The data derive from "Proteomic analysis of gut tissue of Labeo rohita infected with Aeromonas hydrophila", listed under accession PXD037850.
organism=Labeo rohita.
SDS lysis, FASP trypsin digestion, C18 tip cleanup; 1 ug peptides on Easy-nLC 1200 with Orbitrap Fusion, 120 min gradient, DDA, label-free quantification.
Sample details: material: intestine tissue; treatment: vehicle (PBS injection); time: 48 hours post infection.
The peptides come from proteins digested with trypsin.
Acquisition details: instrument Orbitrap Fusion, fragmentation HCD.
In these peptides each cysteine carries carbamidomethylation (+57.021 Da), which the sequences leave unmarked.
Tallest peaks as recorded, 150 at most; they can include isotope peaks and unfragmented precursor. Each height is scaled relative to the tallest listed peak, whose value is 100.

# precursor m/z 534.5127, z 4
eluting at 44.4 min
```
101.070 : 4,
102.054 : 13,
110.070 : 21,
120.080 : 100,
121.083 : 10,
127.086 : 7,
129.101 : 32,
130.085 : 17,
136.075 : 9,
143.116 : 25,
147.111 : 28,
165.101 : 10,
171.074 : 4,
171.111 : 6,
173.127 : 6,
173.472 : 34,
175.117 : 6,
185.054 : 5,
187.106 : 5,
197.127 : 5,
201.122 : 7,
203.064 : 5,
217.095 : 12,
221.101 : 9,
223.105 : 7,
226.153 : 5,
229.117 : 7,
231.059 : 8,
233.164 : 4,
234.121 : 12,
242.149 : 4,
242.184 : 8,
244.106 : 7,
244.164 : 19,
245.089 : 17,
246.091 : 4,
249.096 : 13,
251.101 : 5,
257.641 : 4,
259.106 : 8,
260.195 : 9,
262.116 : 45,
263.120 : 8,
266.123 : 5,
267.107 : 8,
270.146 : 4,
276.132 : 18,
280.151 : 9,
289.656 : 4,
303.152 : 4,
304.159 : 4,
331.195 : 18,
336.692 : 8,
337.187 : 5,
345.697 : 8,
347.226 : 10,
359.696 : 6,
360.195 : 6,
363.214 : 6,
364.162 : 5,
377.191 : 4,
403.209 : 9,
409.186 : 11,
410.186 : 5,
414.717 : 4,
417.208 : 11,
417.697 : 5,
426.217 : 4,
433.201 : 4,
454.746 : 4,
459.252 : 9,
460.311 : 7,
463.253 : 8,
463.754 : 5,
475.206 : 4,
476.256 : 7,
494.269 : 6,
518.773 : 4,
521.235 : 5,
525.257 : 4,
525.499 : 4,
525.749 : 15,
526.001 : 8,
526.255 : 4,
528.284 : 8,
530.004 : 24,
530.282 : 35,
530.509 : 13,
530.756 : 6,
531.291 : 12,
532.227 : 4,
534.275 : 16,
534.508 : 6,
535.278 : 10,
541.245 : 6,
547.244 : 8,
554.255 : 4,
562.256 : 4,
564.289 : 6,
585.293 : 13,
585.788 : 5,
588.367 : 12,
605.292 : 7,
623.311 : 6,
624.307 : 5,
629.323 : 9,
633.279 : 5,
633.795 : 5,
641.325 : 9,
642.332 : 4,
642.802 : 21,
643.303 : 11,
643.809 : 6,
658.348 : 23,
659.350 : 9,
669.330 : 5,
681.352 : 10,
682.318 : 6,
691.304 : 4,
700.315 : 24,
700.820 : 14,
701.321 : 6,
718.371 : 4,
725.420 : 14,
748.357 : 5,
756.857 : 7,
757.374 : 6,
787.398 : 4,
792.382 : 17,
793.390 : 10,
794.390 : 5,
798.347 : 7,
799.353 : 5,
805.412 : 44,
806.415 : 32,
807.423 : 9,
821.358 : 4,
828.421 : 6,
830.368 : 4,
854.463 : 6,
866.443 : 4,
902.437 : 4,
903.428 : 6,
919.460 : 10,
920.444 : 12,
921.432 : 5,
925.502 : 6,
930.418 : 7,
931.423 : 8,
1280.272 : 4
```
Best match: EHKVELDDDEAEHQLSLK
Estimated confidence: 99%
PTMs: none
Intensity explained: 30%
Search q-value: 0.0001
Protein match: Nucleophosmin (H4Q32_021174, A0ABQ8M4G9)
Location: 26-43
Protein's organism: Labeo rohita
Neutral mass: 2134.022 Da
Residues the ladder does not order: K3-V4
Assigned peaks: imm Q 101.070, a1 102.054, imm H 110.070, y1-H2O 129.101, y1-NH3 130.085, y1 147.111, y2-H2O 242.184, b2-H2O 249.096, y2 260.195, b2 267.107, b5-H2O²⁺ 303.152, y3 347.226, b6-H2O²⁺ 359.696, y6²⁺ 363.214, b3-H2O 377.191, b7-H2O²⁺ 417.208, b7-NH3²⁺ 417.697, b7²⁺ 426.217, y8-NH3²⁺ 454.746, y4 460.311, y8²⁺ 463.253, y8²⁺ 13C 463.754, b4-H2O 476.256, b4 494.269, y9-H2O²⁺ 518.773, precursor-H2O⁴⁺ 530.004, precursor⁴⁺ 534.508, b9²⁺ 541.245, y10²⁺ 585.293, y5 588.367, b5 623.311, y11-H2O²⁺ 633.795, y11²⁺ 642.802, y11²⁺ 13C 643.303, y11²⁺ 13C2 643.809, y17³⁺ 669.330, y12-H2O²⁺ 691.304, y12²⁺ 700.315, y12²⁺ 13C 700.820, y12²⁺ 13C2 701.321, y6 725.420, y13²⁺ 756.857, y7 854.463, y8 925.502